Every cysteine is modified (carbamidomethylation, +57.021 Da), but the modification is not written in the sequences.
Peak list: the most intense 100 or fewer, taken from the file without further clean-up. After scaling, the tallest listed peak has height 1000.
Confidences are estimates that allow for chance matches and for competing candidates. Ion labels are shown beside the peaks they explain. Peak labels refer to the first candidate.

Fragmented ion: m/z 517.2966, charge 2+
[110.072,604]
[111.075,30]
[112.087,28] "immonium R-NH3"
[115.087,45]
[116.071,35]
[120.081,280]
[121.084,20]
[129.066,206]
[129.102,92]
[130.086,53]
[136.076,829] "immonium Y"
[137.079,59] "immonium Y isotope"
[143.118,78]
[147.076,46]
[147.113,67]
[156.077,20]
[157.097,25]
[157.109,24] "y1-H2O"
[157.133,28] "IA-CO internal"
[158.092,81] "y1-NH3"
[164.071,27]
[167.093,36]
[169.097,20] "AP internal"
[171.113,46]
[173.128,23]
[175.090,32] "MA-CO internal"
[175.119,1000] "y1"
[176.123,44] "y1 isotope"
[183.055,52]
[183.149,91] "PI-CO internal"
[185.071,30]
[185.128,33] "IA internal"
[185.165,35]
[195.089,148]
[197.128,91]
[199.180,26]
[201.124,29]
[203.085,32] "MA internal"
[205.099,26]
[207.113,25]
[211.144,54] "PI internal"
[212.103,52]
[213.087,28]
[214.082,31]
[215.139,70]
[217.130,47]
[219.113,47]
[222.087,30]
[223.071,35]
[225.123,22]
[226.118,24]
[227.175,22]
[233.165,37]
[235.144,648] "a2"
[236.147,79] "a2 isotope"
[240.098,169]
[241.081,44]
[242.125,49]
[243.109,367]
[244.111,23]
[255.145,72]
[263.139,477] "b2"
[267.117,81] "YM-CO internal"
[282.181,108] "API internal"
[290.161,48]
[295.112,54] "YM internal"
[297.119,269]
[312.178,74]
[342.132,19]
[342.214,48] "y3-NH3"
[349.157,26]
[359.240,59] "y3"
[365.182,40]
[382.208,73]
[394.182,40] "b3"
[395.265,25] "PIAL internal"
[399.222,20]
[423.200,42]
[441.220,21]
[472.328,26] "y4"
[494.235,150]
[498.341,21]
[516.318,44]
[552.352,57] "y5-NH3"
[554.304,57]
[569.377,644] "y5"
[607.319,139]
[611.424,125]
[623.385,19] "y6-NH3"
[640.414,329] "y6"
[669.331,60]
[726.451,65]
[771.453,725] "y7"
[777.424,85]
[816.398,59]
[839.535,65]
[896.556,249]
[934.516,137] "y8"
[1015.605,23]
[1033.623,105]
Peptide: VYMAPIALR
Estimated confidence: 0.99
Calculated monoisotopic mass: 1032.5790 Da; Precursor mass error: -0.4 ppm; Intensity explained: 53%; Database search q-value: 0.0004; Measured neutral mass: 1032.579 Da; Order not shown by the fragments: A7-L8

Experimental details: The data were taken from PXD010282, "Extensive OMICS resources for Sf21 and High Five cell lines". The study covers Spodoptera frugiperda and Trichoplusia ni. Proteins were cut into peptides with trypsin. Fragment m/z values are singly charged equivalents where a charge could be assigned, and as recorded otherwise.